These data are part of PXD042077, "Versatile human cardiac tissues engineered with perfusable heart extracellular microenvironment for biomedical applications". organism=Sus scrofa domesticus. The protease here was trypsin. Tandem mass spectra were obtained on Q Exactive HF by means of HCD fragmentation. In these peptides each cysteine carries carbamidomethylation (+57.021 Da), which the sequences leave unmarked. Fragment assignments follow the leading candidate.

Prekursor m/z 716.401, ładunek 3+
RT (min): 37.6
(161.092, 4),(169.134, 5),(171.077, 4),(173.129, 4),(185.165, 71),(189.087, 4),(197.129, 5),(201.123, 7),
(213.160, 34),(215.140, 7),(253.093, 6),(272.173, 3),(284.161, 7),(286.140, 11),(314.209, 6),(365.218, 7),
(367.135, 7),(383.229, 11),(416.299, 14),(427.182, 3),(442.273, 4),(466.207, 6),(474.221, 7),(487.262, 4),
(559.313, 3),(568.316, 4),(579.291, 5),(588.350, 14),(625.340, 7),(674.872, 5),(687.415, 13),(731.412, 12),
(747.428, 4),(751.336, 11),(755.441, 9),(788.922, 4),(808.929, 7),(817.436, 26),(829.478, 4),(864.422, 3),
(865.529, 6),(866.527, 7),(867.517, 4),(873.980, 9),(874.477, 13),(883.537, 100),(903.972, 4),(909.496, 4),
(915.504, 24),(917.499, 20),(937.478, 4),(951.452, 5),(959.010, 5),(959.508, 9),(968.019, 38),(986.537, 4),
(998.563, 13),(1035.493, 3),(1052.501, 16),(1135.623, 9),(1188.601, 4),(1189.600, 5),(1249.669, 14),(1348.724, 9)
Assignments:
416.299,y3 +RLK
588.350,y5 +GD
687.415,y6 +V
883.537,y8 +PV
442.273,y8^2
998.563,y9 +D
1135.623,y10 +H
568.316,y10^2
1249.669,y11 +N
625.340,y11^2
1348.724,y12 +V
674.872,y12^2
731.412,y13^2 +I
788.922,y14^2 +D
817.436,y15^2 +G
873.980,y16^2 +I
917.499,y17^2 +S
968.019,y18^2 +T
213.160,b2 +LV
314.209,b3 +T
808.929,b16^2
865.529,y8-H2O
559.313,y10-H2O^2
959.010,y18-H2O^2
959.508,y18-NH3^2
383.229,b4-H2O
185.165,a2
161.092,internal-TS-CO
169.134,internal-PV-CO
171.077,internal-TS-H2O
173.129,internal-VT-CO
189.087,internal-TS
197.129,internal-PV
201.123,internal-VT
253.093,internal-HD
286.140,internal-IGD
367.135,internal-NHD
466.207,internal-VNHD
866.527,y8-H2O+i
874.477,y16^2+i
Candidates:
  LVTSIGDIVNHDPVVGDRLK (prob. 99%)
Mods: none
Molecular formula: C94H159N27O30
Theoretical neutral mass: 2146.1746 Da
Bonds covered: 15 of 19
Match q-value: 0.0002
Order taken from the database: L1-V2, P13-V14, R18-K20
Further peaks fit a co-eluting peptide: ELSDAPAFISQPR [z=2] - y2 272.173, y4 487.262, y8 915.504, y9 986.537, y11 1188.601